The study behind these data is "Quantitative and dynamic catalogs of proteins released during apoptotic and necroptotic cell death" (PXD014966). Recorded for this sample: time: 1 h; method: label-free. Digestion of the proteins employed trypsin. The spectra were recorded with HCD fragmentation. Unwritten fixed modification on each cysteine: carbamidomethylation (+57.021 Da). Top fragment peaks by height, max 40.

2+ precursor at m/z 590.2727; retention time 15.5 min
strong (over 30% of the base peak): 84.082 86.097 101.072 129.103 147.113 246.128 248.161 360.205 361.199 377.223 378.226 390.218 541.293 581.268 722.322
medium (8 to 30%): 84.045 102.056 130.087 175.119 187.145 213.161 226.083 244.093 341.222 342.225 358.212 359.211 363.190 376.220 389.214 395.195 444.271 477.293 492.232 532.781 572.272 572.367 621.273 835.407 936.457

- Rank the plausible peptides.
  QDTITEESEK
Est. probability: 99%

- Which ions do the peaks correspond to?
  [(84.045, "immonium E-H2O"), (84.082, "immonium K-NH3"), (86.097, "immonium L/I"), (101.072, "a1"), (102.056, "immonium E"), (129.103, "y1-H2O"), (130.087, "y1-NH3"), (147.113, "y1"), (226.083, "b2-H2O"), (244.093, "b2"), (363.190, "y3"), (492.232, "y4"), (581.268, "prec-H2O^2"), (621.273, "y5"), (722.322, "y6"), (835.407, "y7"), (936.457, "y8")]

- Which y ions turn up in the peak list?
  y1, y3, y4, y5, y6, y7 and y8.

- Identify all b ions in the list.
  b2.

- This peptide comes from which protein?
  Pre-mRNA cleavage complex 2 protein Pcf11 (PCF11, O94913), residues 457 to 466.